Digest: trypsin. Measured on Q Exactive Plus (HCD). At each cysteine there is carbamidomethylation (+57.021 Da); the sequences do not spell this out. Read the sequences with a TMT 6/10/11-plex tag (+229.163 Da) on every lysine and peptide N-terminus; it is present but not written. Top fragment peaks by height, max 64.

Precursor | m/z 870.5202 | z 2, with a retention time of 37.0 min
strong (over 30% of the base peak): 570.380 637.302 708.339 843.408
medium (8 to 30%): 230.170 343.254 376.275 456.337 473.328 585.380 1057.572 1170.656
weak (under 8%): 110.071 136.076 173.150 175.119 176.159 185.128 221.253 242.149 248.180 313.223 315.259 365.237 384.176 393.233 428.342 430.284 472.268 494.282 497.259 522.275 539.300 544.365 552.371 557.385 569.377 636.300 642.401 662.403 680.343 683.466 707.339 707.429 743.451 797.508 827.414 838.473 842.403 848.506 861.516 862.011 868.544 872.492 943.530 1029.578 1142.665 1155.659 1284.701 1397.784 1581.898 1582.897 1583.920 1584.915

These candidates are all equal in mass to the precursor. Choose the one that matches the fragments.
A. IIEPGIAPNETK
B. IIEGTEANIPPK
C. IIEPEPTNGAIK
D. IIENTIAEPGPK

Candidate B: IIEGTEANIPPK. Ion matches (b and y): 7 for A, 18 for B, 7 for C and 8 for D.

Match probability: 0.99
Peak identities: 230.170 [whole tag]; 315.259 [a1]; 343.254 [b1]; 376.275 [y1]; 428.342 [a2]; 456.337 [b2]; 473.328 [y2]; 552.371 [y3-H2O]; 557.385 [a3]; 570.380 [y3]; 585.380 [b3]; 642.401 [b4]; 683.466 [y4]; 743.451 [b5]; 797.508 [y5]; 861.516 [p-H2O^2]; 862.011 [p-NH3^2]; 868.544 [y6]; 872.492 [b6]; 943.530 [b7]; 1029.578 [a8]; 1057.572 [b8]; 1142.665 [a9]; 1155.659 [y9]; 1170.656 [b9]; 1284.701 [y10]; 1397.784 [y11]